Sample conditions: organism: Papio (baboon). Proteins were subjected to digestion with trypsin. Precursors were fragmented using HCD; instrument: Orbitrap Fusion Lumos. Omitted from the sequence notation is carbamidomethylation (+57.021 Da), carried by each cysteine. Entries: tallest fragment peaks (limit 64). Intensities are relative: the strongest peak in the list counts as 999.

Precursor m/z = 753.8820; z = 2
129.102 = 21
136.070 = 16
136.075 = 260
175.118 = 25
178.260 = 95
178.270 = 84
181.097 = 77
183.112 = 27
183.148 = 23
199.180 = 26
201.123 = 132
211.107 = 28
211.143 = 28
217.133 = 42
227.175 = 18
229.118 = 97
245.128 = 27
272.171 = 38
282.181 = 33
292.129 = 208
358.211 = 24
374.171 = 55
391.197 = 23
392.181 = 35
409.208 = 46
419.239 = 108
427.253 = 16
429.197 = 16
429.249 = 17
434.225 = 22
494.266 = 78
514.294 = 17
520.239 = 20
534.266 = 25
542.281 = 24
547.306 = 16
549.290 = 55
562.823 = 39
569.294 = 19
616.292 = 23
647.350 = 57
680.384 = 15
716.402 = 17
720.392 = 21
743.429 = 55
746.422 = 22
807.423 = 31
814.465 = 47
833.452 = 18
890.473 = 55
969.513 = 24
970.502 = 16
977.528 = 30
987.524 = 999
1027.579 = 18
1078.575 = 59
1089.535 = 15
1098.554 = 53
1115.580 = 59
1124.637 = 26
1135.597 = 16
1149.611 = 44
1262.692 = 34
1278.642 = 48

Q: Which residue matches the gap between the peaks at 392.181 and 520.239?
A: The peaks are 128.058 apart, matching glutamine (Q) with residue mass 128.059.

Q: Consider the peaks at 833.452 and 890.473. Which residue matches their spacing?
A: gap=57.021; residue=glycine (G); residue mass=57.021

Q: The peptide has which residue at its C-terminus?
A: Arginine (R)

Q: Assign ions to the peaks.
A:
136.075 → imm(Y)
175.118 → y1
201.123 → a2
211.107 → b2-H2O
217.133 → int(FP-CO)
229.118 → b2
245.128 → int(FP)
272.171 → y2
292.129 → int(YQ)
374.171 → b3-H2O
391.197 → int(VYQ)
392.181 → b3
419.239 → y3
494.266 → y9(2+)
520.239 → b4
534.266 → y4
549.290 → y10-H2O(2+)
569.294 → int(PGSVLD)
647.350 → y5
746.422 → y6
833.452 → y7
890.473 → y8
969.513 → y9-H2O
970.502 → y9-NH3
987.524 → y9
1098.554 → y10-NH3
1115.580 → y10
1278.642 → y11

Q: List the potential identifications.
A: EVYQPGSVLDFPR
Certainty: 99%
Probably mixed in: GENQGQTFTCGSALSPITDFK/3 at m/z 753.35, with y3 409.208, y6 720.392, y7 807.423, y10 1078.575, y11 1135.597